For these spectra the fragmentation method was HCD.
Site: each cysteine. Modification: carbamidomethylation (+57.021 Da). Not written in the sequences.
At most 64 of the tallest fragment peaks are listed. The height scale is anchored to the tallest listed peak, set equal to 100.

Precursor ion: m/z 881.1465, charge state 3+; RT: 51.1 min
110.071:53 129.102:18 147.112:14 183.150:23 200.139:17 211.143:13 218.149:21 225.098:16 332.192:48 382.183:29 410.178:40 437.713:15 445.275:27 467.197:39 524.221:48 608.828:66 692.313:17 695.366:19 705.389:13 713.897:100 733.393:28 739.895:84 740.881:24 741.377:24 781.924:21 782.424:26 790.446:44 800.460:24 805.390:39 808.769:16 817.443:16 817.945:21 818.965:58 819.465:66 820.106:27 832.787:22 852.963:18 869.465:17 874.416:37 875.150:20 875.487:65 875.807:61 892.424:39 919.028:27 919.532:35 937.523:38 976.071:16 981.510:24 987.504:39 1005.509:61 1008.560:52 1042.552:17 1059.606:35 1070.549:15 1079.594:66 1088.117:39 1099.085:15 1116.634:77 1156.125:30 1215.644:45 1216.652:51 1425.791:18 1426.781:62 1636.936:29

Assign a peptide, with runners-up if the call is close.
ANSHGGPALSLPLPLHAAHNQLLNAK 0.99

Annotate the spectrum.
110.071: H immonium | 129.102: y1-H2O | 147.112: y1 | 183.150: internal-LP-CO | 200.139: y2-H2O | 211.143: internal-LP | 218.149: y2 | 225.098: b5-H2O(2+) | 332.192: y3 | 382.183: a4 | 410.178: b4 | 437.713: b10-H2O(2+) | 445.275: y4 | 467.197: b5 | 524.221: b6 | 608.828: y11(2+) | 692.313: b8 | 705.389: y13-NH3(2+) | 713.897: y13(2+) | 781.924: b16(2+) | 782.424: b16(2+) iso1 | 790.446: y23(3+) | 800.460: y7 | 805.390: b9 | 817.443: b17(2+) | 817.945: b17(2+) iso1 | 818.965: y15(2+) | 819.465: y15(2+) iso1 | 852.963: b18(2+) | 874.416: b10-H2O | 875.150: parent-H2O(3+) | 892.424: b10 | 919.028: y17(2+) | 919.532: y17(2+) iso1 | 937.523: y8 | 987.504: b11-H2O | 1005.509: b11 | 1008.560: y9 | 1042.552: b21(2+) | 1059.606: y20(2+) | 1079.594: y10 | 1088.117: y21(2+) | 1099.085: b22(2+) | 1116.634: y22(2+) | 1215.644: b13 | 1216.652: y11 | 1425.791: b15 | 1426.781: y13 | 1636.936: y15